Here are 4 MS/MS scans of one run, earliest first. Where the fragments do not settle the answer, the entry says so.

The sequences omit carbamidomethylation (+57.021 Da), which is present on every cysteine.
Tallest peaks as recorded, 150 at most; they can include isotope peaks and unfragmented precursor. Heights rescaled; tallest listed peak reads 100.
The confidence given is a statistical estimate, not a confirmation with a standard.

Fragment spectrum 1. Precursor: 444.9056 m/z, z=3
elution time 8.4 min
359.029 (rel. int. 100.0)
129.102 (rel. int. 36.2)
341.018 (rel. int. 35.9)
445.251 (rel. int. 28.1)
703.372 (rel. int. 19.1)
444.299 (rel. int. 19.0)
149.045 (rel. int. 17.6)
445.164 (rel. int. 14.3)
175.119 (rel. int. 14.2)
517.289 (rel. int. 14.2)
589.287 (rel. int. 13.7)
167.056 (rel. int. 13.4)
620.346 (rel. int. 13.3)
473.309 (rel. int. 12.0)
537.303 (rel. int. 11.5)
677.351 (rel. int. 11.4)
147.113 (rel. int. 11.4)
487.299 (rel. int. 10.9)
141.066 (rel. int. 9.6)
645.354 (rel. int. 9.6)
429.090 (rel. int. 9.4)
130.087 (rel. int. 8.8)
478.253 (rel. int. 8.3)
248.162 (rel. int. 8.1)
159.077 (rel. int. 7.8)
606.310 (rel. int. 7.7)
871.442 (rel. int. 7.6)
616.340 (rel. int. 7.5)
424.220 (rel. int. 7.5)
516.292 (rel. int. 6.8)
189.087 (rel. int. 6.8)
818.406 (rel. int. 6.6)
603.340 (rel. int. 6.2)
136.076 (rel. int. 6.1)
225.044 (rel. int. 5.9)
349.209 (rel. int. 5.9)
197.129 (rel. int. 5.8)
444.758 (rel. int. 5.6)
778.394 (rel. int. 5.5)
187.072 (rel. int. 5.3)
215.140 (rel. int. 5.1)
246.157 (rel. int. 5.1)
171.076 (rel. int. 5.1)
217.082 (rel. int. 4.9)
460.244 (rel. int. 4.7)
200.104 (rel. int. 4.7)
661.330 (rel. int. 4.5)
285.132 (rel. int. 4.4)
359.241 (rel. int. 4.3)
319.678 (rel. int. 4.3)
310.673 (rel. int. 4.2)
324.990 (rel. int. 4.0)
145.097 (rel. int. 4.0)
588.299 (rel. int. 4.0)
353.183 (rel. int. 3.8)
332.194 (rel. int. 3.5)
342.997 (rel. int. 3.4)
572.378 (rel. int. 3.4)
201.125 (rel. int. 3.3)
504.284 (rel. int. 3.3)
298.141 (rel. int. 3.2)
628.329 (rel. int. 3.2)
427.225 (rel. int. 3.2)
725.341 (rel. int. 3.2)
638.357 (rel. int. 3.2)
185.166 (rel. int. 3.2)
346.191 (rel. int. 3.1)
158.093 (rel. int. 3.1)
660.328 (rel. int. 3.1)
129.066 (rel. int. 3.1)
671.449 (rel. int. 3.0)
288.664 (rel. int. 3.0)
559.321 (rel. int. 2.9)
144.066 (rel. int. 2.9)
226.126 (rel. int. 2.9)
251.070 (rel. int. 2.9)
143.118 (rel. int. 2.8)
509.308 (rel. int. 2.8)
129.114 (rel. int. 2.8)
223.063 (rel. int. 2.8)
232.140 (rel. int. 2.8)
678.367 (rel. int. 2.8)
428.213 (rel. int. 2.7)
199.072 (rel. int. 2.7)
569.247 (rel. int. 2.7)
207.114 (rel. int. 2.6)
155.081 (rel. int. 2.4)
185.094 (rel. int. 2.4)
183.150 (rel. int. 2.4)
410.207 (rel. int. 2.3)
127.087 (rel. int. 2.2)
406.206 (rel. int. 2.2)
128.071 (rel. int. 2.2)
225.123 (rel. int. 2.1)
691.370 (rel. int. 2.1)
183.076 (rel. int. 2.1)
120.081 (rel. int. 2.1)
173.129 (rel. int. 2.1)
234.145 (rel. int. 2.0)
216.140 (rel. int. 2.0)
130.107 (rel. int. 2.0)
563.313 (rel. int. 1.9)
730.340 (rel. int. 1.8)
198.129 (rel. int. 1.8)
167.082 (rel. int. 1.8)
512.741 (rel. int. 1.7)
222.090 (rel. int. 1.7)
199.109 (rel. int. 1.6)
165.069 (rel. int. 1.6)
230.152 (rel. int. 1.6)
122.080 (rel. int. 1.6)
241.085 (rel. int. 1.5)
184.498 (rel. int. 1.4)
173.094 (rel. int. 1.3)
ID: ESKPLTAQQ(deam)TTK
Confidence: 99%
Modified residues: deamidation on Q9
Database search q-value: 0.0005
Peaks accounted for: y1 +K 147.113, y2 +T 248.162, y3 +T 349.209, y4 +Q(deam) 478.253, y5 +Q 606.310, y6 +A 677.351, y7 +T 778.394, b2 +ES 217.082, b3^2 +K 173.094, y1-H2O 129.102, y1-NH3 130.087, y2-H2O 230.152, y4-H2O 460.244, y5-H2O 588.299, y5-NH3 589.287, b2-H2O 199.072, b4-H2O 424.220, b5-H2O 537.303, b6-H2O 638.357, b6-H2O^2 319.678, a2 189.087, y1-H2O isotope 130.107

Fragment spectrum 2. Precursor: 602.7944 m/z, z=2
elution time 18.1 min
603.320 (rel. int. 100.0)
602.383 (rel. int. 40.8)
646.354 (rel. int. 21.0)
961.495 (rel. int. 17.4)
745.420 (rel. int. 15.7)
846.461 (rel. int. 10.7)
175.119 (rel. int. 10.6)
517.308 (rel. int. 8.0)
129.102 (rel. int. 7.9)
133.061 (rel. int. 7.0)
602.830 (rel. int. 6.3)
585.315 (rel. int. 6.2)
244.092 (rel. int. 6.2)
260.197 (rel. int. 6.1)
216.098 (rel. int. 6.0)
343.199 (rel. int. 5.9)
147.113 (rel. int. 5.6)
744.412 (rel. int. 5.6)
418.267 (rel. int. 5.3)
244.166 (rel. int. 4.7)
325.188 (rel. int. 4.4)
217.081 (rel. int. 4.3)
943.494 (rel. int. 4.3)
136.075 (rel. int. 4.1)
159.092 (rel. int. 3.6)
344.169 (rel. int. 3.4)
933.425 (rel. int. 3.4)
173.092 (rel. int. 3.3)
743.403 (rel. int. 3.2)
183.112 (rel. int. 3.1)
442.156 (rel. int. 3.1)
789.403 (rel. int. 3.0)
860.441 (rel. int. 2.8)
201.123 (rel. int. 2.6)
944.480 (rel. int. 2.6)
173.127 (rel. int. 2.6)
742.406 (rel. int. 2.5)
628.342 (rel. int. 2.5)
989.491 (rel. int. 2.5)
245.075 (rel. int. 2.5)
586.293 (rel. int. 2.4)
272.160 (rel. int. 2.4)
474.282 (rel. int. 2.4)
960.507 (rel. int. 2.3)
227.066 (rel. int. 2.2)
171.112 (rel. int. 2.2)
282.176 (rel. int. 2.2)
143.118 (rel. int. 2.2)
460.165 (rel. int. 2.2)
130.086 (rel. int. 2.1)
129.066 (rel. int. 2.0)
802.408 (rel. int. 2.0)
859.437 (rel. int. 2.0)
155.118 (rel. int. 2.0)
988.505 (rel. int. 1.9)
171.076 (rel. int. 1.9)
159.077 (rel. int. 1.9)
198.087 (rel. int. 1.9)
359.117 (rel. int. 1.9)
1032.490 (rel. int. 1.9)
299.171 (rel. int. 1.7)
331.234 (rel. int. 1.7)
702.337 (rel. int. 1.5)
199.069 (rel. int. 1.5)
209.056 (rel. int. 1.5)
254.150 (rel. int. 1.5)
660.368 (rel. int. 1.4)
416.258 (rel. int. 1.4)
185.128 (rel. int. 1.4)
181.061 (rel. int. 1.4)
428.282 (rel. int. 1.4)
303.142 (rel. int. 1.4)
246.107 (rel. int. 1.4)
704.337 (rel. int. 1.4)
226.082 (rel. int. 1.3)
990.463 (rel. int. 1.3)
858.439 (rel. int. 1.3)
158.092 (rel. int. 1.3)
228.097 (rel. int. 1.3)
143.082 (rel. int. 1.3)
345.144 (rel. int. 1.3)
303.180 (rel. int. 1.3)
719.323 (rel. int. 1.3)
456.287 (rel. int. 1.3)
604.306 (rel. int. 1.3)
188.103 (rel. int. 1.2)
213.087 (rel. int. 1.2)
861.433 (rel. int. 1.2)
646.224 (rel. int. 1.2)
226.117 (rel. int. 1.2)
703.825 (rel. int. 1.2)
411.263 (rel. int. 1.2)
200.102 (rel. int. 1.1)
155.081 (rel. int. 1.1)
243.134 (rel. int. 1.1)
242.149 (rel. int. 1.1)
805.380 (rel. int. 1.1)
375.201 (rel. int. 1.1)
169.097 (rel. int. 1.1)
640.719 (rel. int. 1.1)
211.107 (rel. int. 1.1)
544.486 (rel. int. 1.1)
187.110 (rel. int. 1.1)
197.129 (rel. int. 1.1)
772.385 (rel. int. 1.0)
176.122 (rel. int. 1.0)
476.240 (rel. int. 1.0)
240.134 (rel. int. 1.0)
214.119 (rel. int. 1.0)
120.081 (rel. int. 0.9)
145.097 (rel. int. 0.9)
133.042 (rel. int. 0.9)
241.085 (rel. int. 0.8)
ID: DQN(deam)TVETLQR
Confidence: 99%
Modified residues: deamidation on N3
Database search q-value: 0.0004
Peaks accounted for: y1 +R 175.119, y2 +Q 303.180, y3 +L 416.258, y4 +T 517.308, y5 +E 646.354, y6 +V 745.420, y7 +T 846.461, y8 +N(deam) 961.495, b2 +DQ 244.092, b3 +N(deam) 359.117, b4 +T 460.165, y1-NH3 158.092, y5-H2O 628.342, y8-H2O 943.494, y8-NH3 944.480, b2-H2O 226.082, b2-NH3 227.066, b4-H2O 442.156, a2 216.098, internal-TLQ-H2O 325.188, internal-TLQ 343.199, y1 isotope 176.122

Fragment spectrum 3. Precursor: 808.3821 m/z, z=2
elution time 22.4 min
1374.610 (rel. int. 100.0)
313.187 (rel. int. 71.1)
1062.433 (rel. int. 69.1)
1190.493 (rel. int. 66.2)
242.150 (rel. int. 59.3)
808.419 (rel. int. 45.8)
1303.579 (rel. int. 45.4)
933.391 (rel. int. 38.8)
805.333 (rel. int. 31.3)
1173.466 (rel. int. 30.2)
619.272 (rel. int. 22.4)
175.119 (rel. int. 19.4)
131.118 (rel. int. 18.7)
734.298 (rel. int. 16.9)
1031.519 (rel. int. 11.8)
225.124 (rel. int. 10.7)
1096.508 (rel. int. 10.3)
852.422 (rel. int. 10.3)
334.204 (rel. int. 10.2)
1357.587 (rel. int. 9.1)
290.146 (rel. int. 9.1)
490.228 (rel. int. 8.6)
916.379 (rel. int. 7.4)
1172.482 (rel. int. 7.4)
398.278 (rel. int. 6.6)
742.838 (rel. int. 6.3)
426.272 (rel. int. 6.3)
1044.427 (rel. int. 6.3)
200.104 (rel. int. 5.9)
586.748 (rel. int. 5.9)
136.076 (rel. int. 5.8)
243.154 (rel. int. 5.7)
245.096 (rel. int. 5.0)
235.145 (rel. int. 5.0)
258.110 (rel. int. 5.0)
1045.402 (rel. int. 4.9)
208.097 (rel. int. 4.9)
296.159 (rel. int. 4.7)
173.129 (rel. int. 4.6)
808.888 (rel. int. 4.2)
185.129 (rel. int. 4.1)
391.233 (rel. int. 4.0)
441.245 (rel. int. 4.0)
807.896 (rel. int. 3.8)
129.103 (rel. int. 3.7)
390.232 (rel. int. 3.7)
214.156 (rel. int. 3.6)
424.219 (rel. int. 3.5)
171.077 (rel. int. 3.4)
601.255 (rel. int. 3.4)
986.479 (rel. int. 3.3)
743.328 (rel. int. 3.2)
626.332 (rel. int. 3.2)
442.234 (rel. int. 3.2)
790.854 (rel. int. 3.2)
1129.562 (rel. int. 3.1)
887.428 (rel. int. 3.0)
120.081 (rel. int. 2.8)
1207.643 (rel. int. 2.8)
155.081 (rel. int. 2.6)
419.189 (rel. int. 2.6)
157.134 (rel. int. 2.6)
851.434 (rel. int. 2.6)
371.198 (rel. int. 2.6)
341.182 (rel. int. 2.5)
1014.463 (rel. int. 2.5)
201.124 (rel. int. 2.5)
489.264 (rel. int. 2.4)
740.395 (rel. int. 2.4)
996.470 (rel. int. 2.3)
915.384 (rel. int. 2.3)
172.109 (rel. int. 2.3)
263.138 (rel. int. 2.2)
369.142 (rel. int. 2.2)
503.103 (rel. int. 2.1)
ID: IQALQQ(deam)QADEAEDR
Confidence: 99%
Modified residues: deamidation on Q6
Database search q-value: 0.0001
Peaks accounted for: y1 +R 175.119, y2 +D 290.146, y3 +E 419.189, y4 +A 490.228, y5 +E 619.272, y6 +D 734.298, y7 +A 805.333, y8 +Q 933.391, y9 +Q(deam) 1062.433, y10 +Q 1190.493, y11 +L 1303.579, y12 +A 1374.610, b2 +IQ 242.150, b3 +A 313.187, b4 +L 426.272, y5-H2O 601.255, y8-H2O 915.384, y9-H2O 1044.427, y9-NH3 1045.402, y10-H2O 1172.482, y10-NH3 1173.466, y10-H2O^2 586.748, y12-NH3 1357.587, y13-H2O^2 742.838, y13-NH3^2 743.328, b2-NH3 225.124, b3-NH3 296.159, a2 214.156, a4 398.278, internal-AL-CO 157.134, internal-QA-CO 172.109, internal-AL 185.129, internal-QA 200.104, internal-QQ(deam) 258.110, internal-QALQ 441.245, internal-ALQQ(deam) 442.234, b2 isotope 243.154

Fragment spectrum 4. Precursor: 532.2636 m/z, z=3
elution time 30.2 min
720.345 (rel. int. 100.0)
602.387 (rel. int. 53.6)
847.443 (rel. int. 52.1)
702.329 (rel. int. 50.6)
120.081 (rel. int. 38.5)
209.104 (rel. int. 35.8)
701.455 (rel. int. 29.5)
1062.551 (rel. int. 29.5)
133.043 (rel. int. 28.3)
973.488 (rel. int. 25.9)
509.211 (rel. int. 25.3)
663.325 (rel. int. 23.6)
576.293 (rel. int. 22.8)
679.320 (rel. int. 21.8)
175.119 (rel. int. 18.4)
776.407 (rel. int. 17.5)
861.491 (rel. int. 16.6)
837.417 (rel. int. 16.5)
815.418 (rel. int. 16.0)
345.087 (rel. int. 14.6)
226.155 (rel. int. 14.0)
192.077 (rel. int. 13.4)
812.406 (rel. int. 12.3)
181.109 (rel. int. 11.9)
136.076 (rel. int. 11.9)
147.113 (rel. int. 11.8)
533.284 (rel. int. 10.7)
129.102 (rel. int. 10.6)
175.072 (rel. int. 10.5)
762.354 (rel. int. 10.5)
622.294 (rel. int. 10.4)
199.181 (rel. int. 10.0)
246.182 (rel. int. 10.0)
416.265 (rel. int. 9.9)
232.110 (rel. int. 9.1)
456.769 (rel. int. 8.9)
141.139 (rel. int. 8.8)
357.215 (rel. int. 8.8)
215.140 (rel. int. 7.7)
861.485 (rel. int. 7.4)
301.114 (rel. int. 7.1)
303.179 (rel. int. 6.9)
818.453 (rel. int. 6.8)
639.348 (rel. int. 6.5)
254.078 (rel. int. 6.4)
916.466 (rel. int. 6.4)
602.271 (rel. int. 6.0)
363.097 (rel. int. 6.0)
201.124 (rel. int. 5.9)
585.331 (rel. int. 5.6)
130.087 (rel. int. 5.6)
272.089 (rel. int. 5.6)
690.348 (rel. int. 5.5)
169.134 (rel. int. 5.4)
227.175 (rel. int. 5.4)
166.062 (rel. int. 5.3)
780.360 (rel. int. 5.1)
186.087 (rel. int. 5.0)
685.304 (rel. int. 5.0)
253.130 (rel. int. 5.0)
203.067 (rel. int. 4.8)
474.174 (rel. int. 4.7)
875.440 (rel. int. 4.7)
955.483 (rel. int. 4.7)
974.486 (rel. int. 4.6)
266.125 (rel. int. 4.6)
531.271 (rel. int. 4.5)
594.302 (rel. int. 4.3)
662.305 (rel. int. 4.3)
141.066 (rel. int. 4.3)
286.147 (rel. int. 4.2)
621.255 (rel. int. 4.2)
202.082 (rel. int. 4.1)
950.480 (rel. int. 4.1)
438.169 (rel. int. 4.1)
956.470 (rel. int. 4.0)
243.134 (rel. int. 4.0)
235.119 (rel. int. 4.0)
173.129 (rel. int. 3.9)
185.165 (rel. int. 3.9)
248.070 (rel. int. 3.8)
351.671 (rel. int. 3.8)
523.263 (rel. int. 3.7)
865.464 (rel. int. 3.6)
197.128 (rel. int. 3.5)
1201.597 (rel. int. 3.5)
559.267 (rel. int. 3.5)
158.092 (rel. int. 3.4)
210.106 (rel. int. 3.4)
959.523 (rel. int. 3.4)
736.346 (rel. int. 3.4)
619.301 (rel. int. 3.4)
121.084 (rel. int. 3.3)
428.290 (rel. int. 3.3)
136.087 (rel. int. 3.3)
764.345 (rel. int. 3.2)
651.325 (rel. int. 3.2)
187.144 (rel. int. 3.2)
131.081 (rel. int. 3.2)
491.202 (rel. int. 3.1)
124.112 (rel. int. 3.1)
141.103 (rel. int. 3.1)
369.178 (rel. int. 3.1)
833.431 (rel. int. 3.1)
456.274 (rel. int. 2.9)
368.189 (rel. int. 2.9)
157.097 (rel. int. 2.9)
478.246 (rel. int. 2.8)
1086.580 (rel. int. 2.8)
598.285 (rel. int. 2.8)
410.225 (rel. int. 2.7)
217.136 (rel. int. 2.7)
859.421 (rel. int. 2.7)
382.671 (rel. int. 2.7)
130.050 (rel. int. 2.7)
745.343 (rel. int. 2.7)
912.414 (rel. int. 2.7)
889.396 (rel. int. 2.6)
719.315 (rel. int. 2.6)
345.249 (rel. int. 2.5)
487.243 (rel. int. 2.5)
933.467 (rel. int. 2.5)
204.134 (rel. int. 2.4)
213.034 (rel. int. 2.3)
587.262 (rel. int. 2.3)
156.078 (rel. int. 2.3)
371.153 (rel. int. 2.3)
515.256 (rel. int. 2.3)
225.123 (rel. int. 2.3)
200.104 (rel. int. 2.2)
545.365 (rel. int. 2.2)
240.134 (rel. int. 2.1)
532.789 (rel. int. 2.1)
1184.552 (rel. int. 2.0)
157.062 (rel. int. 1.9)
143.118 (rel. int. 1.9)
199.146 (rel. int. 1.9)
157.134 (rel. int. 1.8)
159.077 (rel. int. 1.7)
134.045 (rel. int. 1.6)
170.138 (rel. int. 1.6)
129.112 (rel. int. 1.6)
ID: AHGQDLGT(-h2o)LGSCLQR
Confidence: 25%
Competing matches: AHGQDLGTLGS(-h2o)CLQR 20%
Peaks accounted for for the first candidate: y1 +R 175.119, y2 +Q 303.179, y3 +L 416.265, y4 +C 576.293, y5 +S 663.325, y6 +G 720.345, y7 +L 833.431, y8 +T(-h2o) 916.466, y9 +G 973.488, y9^2 487.243, y10 +L 1086.580, y11 +D 1201.597, b2 +AH 209.104, b3 +G 266.125, b5 +QD 509.211, b6 +L 622.294, b7 +G 679.320, b8 +T(-h2o) 762.354, b9 +L 875.440, y1-NH3 158.092, y4-NH3 559.267, y6-H2O 702.329, y6-H2O^2 351.671, y7-H2O 815.418, y9-H2O 955.483, y9-NH3 956.470, y9-H2O^2 478.246, b5-H2O 491.202, a2 181.109, a6 594.302, a7 651.325, a9 847.443, internal-GQD 301.114, internal-DLGT(-h2o) 369.178, imm R 129.112, imm C(cam) 133.043, imm C(cam) isotope 134.045, b2 isotope 210.106, y9 isotope 974.486

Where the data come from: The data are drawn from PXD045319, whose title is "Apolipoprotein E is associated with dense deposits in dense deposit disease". Sample: Homo sapiens. Experimental condition: material: laser-microdissected glomeruli (FFPE kidney biopsy). Peptides were produced with trypsin as the protease.